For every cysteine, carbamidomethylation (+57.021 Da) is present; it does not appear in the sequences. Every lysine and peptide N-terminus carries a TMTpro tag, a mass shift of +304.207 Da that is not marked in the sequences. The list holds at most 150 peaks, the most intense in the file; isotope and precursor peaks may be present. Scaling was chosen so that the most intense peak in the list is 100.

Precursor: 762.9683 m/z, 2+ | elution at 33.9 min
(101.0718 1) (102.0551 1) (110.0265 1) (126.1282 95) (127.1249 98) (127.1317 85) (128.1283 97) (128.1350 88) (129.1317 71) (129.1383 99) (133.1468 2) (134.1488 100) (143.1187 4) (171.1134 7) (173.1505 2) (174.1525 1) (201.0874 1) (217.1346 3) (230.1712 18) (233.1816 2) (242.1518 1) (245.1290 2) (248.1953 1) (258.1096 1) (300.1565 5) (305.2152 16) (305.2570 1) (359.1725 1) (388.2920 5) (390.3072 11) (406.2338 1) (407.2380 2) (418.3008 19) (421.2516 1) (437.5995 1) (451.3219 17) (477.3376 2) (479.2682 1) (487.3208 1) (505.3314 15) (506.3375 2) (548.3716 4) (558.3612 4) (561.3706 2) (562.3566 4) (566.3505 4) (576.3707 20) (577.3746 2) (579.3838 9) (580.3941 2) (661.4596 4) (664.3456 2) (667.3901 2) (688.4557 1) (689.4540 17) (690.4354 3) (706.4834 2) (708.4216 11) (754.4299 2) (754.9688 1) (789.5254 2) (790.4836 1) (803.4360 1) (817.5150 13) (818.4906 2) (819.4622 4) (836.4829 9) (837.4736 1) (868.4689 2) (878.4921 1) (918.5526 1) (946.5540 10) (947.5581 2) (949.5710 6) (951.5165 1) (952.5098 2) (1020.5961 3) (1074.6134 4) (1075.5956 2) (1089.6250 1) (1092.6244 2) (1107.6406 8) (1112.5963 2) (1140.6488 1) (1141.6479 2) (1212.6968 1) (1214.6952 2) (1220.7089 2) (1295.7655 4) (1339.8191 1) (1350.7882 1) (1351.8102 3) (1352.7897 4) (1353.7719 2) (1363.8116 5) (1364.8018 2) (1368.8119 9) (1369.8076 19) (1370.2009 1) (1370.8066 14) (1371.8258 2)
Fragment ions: 101.0718 (immonium Q), 102.0551 (immonium E), 126.1282 (tag reporter), 127.1249 (tag reporter), 127.1317 (tag reporter), 128.1283 (tag reporter), 128.1350 (tag reporter), 129.1317 (tag reporter), 129.1383 (tag reporter), 133.1468 (tag reporter), 134.1488 (tag reporter), 242.1518 (int(LQ)), 258.1096 (int(QE)), 305.2152 (cleaved tag), 390.3072 (a1), 418.3008 (b1), 451.3219 (y1), 477.3376 (a2), 487.3208 (b2-18), 505.3314 (b2), 506.3375 (b2 isotope), 548.3716 (a3), 558.3612 (b3-18), 561.3706 (y2-18), 562.3566 (y2-17), 576.3707 (b3), 577.3746 (b3 isotope), 579.3838 (y2), 661.4596 (a4), 689.4540 (b4), 708.4216 (y3), 817.5150 (b5), 819.4622 (y4-17), 836.4829 (y4), 946.5540 (b6), 947.5581 (b6 isotope), 949.5710 (y5), 1020.5961 (y6), 1074.6134 (b7), 1089.6250 (y7-18), 1107.6406 (y7)
Leading candidate: LSALQEQK 0.99
Mods: only the fixed ones | Cleavages seen: 7 of 7 | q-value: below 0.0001 | Measured neutral mass: 1523.922 Da | Order taken from the database: none

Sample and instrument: Sample: Mus musculus. The enzyme used for digestion was trypsin. MS instrument: Orbitrap Fusion Lumos.